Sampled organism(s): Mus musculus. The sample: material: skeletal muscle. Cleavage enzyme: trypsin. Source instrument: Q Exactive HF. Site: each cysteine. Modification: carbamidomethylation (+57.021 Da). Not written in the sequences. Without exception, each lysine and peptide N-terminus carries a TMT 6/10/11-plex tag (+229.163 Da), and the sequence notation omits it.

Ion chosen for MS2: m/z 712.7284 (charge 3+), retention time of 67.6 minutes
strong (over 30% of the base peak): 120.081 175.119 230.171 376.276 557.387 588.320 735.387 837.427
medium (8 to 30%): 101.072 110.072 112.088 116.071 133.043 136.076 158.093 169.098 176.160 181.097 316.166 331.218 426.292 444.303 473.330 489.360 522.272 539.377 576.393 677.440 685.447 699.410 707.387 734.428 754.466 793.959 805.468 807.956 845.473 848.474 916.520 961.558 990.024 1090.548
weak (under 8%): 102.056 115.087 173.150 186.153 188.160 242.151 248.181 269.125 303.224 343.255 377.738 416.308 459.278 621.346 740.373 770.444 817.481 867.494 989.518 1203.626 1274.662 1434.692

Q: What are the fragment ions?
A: 175.119 = y1 | 522.272 = y4 | 740.373 = y6 | 837.427 = y7 | 331.218 = b1 | 444.303 = b2 | 557.387 = b3 | 685.447 = b4 | 845.473 = b5 | 916.520 = b6 | 734.428 = b11^2 | 807.956 = b12^2 | 158.093 = y1-NH3 | 1090.548 = y9-NH3 | 1203.626 = y10-NH3 | 1274.662 = y11-NH3 | 1434.692 = y12-NH3 | 426.292 = b2-H2O | 539.377 = b3-H2O | 303.224 = a1 | 416.308 = a2 | 817.481 = a5 | 169.098 = int. PA | 242.151 = int. LQ | 316.166 = int. PAF | 101.072 = imm(Q) | 102.056 = imm(E) | 112.088 = imm(R-NH3) | 120.081 = imm(F) | 133.043 = imm(C(cam)) | 230.171 = tag ion

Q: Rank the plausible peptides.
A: TILQCALNRPAFFAER
Confidence: almost certain, 99%
Likely co-fragmented peptide: TQEFILNSPTVTSIK, charge 3, m/z 712.75; its peaks: 376.276 = y1 | 459.278 = b2 | 489.360 = y2 | 576.393 = y3 | 588.320 = b3 | 677.440 = y4 | 735.387 = b4 | 848.474 = b5 | 961.558 = b6